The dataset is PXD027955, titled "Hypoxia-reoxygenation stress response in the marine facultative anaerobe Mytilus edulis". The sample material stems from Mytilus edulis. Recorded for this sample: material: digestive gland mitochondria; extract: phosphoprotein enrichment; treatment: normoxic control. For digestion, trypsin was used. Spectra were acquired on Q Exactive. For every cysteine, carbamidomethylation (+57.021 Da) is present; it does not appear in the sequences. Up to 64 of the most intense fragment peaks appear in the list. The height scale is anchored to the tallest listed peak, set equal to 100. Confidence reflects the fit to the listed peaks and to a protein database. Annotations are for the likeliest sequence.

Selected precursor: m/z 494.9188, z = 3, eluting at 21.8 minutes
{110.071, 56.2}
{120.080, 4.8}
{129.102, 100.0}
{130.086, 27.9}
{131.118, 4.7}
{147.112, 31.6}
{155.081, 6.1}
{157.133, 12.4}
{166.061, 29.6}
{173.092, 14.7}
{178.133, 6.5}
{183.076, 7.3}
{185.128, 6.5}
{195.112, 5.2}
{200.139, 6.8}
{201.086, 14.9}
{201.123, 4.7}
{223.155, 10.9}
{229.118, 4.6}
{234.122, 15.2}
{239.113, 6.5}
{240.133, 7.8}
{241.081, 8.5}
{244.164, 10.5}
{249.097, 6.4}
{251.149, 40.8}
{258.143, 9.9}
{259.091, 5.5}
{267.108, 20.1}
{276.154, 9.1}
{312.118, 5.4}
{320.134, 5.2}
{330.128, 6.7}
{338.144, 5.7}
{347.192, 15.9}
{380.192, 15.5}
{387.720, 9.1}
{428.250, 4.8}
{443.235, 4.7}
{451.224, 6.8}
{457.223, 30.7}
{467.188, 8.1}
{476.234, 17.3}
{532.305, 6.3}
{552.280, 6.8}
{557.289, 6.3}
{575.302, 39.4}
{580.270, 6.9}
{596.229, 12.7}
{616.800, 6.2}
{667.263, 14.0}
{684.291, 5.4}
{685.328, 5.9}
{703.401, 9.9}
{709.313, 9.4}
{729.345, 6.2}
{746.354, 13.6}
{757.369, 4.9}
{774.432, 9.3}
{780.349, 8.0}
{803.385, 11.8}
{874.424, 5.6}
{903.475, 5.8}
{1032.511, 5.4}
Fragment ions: 147.112 is y(1) +K; 703.401 is y(6); 774.432 is y(7) +A; 387.720 is y(7)^2; 258.143 is b(2) +KE; 709.313 is b(6); 780.349 is b(7) +A; 129.102 is y(1)-H2O; 130.086 is y(1)-NH3; 240.133 is b(2)-H2O
Proposed sequence: KENSYSALQIDSK
Probability correct: 0.90
Modified residues: none
Chemical formula: C63H103N17O24
Calculated mass: 1481.7362 Da
Mass error: -1.1 ppm
Backbone bonds with an ion: 4 of 12
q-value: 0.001
Protein match: Uncharacterized protein (MEDL_52729, A0A8S3UCM7)
Protein positions: 1471-1483
Precursor neutral mass: 1481.735 Da
Order not fixed by the main ion series: K1-E2, N3-S6, L8-S12